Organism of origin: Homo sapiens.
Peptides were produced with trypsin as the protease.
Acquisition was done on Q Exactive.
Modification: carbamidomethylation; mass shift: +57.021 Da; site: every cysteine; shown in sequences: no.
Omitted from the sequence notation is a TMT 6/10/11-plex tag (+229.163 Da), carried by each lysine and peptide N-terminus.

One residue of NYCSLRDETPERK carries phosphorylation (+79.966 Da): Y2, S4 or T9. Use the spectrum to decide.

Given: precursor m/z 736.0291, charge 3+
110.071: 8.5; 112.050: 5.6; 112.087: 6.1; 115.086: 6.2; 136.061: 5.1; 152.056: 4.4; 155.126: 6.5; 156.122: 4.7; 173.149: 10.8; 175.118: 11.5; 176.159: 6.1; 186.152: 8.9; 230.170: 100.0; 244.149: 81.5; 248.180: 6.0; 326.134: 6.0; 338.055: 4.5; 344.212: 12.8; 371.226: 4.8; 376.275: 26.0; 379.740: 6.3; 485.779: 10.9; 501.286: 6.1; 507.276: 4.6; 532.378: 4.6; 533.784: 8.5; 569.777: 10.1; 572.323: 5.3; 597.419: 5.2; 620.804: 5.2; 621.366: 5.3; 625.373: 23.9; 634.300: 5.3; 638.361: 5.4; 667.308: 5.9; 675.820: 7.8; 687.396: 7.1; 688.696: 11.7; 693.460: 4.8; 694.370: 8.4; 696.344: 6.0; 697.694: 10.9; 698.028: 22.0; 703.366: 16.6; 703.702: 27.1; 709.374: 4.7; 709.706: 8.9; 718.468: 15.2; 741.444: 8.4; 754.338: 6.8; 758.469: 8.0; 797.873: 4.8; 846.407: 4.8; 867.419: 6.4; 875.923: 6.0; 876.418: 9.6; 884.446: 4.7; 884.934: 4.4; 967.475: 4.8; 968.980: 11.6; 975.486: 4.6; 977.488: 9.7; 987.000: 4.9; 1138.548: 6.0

b7²⁺ at 569.777, b4 at 754.338 and b5 at 867.419: consistent with T9, not with S4. For b7²⁺ at 569.777, b4 at 754.338 and b5 at 867.419, T9 gives a match and placement on Y2 gives none. NYCSLRDET[Phospho]PERK, with T9 as the site.

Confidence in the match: firm
Peaks accounted for: 112.087 = Imm-R-NH3 | 230.170 = intact tag | 344.212 = b1 | 371.226 = y4-NH3²⁺ | 376.275 = y1 | 379.740 = y4²⁺ | 485.779 = y6-H3PO4²⁺ | 507.276 = b2 | 532.378 = y2 | 569.777 = b7²⁺ | 634.300 = b8²⁺ | 667.308 = b3 | 675.820 = b9-H3PO4²⁺ | 703.366 = prec-H3PO4³⁺ | 703.702 = prec-H3PO4³⁺ M+1 | 741.444 = y4-NH3 | 754.338 = b4 | 758.469 = y4 | 867.419 = b5 | 1138.548 = b7